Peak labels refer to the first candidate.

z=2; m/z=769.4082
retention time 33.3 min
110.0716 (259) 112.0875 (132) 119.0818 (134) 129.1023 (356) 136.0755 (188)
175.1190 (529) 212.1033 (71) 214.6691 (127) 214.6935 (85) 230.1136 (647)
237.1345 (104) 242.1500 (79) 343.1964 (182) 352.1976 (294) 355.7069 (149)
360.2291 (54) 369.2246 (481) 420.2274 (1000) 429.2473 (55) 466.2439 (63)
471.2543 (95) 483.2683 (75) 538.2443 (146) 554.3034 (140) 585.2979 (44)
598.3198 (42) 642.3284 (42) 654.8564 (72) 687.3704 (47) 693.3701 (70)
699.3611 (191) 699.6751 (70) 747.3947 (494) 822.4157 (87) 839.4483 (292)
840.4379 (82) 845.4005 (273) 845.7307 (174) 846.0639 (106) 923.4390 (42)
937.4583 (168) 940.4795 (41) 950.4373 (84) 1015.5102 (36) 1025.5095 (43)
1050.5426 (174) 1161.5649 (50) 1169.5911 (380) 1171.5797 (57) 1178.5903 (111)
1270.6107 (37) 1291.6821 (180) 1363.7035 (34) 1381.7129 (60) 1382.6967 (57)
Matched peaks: 175.1190 [y1], 369.2246 [y3], 483.2683 [y4], 554.3034 [y5], 355.7069 [y6(2+)], 839.4483 [y7], 420.2274 [y7(2+)], 598.3198 [y10(2+)], 654.8564 [y11(2+)], 230.1136 [b2], 343.1964 [b3], 471.2543 [b4], 699.3611 [b6], 1169.5911 [b10], 585.2979 [b10(2+)], 1363.7035 [b12], 352.1976 [y3-NH3], 466.2439 [y4-NH3], 693.3701 [y6-NH3], 822.4157 [y7-NH3], 937.4583 [y8-NH3], 1050.5426 [y9-NH3], 1178.5903 [y10-NH3], 1291.6821 [y11-NH3], 212.1033 [b2-H2O], 242.1500 [internal QL], 112.0875 [R-NH3 immonium]
Suggested sequence: TQLQLDERANPPR (secure, 99%)
Modified residues: none
Molecular formula: C64H108N22O22
Theoretical neutral mass: 1536.8009 Da
Precursor mass error: +0.6 ppm
Share of listed intensity explained: 64%
From protein: Tricarboxylate transport protein, mitochondrial (Slc25a1, Q8JZU2)
Taxon: Mus musculus
Observed mass: 1536.802 Da
Order taken from the database: T1-Q2, L5-D6

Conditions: The sample was obtained from Mus musculus. Sample conditions: material: nuclear extract; extract: GFP-trap immunoprecipitate. enzyme=trypsin. Tandem mass spectra were obtained on Q Exactive HF-X by means of HCD fragmentation.